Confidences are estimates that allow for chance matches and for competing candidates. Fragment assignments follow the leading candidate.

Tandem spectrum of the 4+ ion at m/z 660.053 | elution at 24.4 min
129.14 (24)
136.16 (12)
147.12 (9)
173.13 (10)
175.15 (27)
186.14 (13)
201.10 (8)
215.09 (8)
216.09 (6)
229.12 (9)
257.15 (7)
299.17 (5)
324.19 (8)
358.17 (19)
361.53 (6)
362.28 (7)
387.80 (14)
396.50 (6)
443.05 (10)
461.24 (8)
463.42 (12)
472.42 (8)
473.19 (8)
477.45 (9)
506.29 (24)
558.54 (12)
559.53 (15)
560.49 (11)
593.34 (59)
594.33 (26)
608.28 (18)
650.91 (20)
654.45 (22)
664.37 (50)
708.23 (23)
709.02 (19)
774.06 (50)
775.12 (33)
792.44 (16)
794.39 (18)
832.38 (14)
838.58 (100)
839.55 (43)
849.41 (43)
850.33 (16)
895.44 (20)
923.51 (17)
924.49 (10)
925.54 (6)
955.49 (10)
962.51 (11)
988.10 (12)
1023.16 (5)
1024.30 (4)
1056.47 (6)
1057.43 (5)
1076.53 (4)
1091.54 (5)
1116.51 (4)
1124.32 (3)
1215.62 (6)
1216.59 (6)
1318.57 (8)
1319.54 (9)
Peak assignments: 147.12: y1 +K, 362.28: y3 +SQ, 506.29: y5 +GS, 593.34: y6 +S, 664.37: y7 +A, 792.44: y8 +Q, 849.41: y9 +G, 962.51: y10 +L, 1091.54: y11 +E, 1319.54: y13 +PM, 794.39: y22^3+, 477.45: b8^2+, 1116.51: b9 +Y, 1215.62: b10 +V, 608.28: b10^2+, 1318.57: b11 +C, 708.23: b12^2+ +P, 774.06: b13^2+ +M, 838.58: b14^2+ +E, 923.51: b16^2+ +LG, 1023.16: b18^2+ +QA, 832.38: y9-17, 129.14: y1-18 or b2^2+, 136.16: Y immonium, 594.33: y6 13C, 850.33: y9 13C
ID: KKHEDGEEYVCPMELGQASGSSQK
Probability correct: 99%
Molecular formula: C109H173N31O41S2; Monoisotopic mass: 2636.1847 Da; Intensity explained: 56%; Cleavages seen: 15 of 23; Protein's organism: Mus musculus; Order not shown by the fragments: H3-E8, G20-S21, S22-Q23

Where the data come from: The sample analysed here came from Mus musculus. Experimental condition: strain: TX1072 female embryonic stem cell line or derived clone; material: embryonic stem cell nuclear extract; extract: anti-FLAG immunoprecipitation, on-bead digest. Cleaved with trypsin. MS/MS on Orbitrap Fusion, fragmentation by HCD. The fragment scans are low resolution (about ±0.5 m/z).